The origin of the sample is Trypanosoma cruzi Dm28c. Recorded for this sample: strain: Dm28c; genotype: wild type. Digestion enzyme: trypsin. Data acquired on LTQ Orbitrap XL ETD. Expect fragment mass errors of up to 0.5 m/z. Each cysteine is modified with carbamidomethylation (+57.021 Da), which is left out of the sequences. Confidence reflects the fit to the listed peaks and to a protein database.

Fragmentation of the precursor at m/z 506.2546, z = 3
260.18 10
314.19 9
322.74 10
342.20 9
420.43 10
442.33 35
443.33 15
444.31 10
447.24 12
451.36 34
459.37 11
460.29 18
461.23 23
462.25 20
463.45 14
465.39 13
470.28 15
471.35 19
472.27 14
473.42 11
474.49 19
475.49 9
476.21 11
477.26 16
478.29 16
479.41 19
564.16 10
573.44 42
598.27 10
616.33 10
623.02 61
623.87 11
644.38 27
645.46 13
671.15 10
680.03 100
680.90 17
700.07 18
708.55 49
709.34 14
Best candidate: TGNVEDEKPSALEK (0.99)
Modified residues: none
Calculated monoisotopic mass: 1515.7417 Da
Precursor mass error: +0.2 ppm
Cleavages seen: 7 of 13
Protein match: Uncharacterized protein (TCDM_00928, V5BVD3)
Position in protein: 515-528
Organism: Trypanosoma cruzi
Neutral mass: 1515.742 Da
Residues the ladder does not order: E5-D6, E7-K8, P9-S10, A11-K14
Peak annotations: y4 (460.29), y6 (644.38), y8^2 (451.36), y10^2 (573.44), y11^2 (623.02), y12^2 (680.03), y13^2 (708.55), b6 (616.33), b6-H2O (598.27), y8-H2O^2 or y4-H2O (442.33), y6 isotope (645.46)